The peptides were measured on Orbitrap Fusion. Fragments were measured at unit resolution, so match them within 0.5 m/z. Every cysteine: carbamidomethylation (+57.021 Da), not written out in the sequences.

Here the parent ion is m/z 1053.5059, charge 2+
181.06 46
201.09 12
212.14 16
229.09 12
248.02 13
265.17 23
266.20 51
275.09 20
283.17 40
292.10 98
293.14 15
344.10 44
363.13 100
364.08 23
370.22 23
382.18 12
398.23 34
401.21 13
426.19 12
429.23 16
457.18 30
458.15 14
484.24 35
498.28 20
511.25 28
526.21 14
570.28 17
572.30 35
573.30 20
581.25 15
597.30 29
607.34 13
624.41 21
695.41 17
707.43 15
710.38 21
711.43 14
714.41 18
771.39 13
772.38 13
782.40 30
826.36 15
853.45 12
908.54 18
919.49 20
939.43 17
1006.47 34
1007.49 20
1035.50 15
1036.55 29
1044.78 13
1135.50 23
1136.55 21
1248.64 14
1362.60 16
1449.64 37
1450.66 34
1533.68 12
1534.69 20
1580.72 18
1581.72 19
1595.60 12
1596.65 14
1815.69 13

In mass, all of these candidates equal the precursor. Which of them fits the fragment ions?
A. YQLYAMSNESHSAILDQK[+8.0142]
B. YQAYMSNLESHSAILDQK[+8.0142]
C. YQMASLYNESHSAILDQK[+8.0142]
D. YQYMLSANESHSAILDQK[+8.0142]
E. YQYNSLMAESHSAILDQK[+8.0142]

The answer is YQAYMSNLESHSAILDQK[+8.0142], option B.

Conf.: 99%
Ions assigned:
m/z 265.17: y2-H2O
m/z 275.09: b2-NH3
m/z 283.17: y2
m/z 292.10: b2
m/z 363.13: b3
m/z 364.08: b3 isotope
m/z 398.23: y3
m/z 498.28: a4
m/z 511.25: y4
m/z 526.21: b4
m/z 607.34: y5-NH3
m/z 624.41: y5
m/z 695.41: y6
m/z 782.40: y7
m/z 919.49: y8
m/z 1006.47: y9
m/z 1007.49: y9 isotope
m/z 1044.78: p-H2O 2+
m/z 1135.50: y10
m/z 1248.64: y11
m/z 1362.60: y12
m/z 1449.64: y13
m/z 1450.66: y13 isotope
m/z 1580.72: y14
m/z 1581.72: y14 isotope
m/z 1595.60: b14
m/z 1596.65: b14 isotope